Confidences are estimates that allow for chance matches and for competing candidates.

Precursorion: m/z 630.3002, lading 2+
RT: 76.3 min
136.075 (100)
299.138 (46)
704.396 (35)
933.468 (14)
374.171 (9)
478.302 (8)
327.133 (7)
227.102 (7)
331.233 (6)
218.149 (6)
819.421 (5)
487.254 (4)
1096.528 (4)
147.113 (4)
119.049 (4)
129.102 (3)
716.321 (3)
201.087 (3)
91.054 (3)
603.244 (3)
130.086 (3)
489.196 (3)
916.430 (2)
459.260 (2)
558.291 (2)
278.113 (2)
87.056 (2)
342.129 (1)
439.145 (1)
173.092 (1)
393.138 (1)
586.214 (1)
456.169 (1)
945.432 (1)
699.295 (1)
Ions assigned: 147.11: y1 +K, 218.15: y2 +A, 331.23: y3 +L, 478.30: y4 +F, 704.40: y6 +PE, 819.42: y7 +D, 933.47: y8 +N, 1096.53: y9 +Y, 327.13: b2 +YY, 129.10: y1-H2O, 130.09: y1-NH3, 299.14: a2, 227.10: int(PE), 278.11: int(YN), 342.13: int(DPE), 374.17: int(PEF), 393.14: int(YND), 456.17: int(NDPE), 487.25: int(PEFL), 489.20: int(DPEF), 558.29: int(PEFLA), 87.06: imm N, 136.08: imm Y
Match: YYNDPEFLAK
Certainty: confident
Mods: none | Chemical formula: C60H82N12O18 | Theoretical neutral mass: 1258.5870 Da | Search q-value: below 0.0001 | Protein match: Uncharacterized protein (CHLRE_17g702200v5, A0A2K3CP02) | Residues: 119-128 | Taxon: Chlamydomonas reinhardtii

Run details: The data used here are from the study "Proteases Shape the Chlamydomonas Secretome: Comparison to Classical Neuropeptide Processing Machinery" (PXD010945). Origin (species): Chlamydomonas reinhardtii. Sample conditions: material: soluble secretome of mating gametes; extract: SDS-PAGE gel slice, tryptic digest. The enzyme used for digestion was trypsin. Run on Orbitrap Fusion.